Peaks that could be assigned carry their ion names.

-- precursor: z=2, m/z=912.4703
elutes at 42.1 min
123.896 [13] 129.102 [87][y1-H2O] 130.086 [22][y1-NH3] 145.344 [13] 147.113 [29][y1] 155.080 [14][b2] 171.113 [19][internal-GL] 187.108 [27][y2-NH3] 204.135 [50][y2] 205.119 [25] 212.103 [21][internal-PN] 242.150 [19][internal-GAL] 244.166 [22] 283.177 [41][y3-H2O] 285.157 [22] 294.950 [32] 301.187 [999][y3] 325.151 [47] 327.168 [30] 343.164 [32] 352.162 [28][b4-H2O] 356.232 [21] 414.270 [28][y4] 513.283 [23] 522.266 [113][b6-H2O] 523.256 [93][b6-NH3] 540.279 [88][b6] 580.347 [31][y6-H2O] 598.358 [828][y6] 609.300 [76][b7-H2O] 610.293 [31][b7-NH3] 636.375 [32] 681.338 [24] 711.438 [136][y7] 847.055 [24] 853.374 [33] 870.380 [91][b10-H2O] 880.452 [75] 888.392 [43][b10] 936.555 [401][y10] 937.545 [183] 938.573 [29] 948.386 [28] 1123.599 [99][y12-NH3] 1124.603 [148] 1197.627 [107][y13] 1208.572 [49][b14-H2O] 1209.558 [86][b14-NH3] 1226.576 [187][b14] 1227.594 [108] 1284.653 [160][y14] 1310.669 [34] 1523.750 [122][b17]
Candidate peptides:
* GPNTGLSGGM[Oxidation]PGALPSLPGK, secure
Mods: oxidation on M10; Calculated monoisotopic mass: 1822.9247 Da; Precursor mass error: +0.7 ppm; Explained intensity: 81%; Backbone bonds with an ion: 10 of 19; Source protein: Mitochondrial import receptor subunit TOM22 homolog (TOMM22, Q9NS69); Species: Homo sapiens; Order not shown by the fragments: G1-P2, N3-L6, G8-M10, P11-A13, P15-S16

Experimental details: Species of origin: Homo sapiens. Peptide fragmentation: HCD.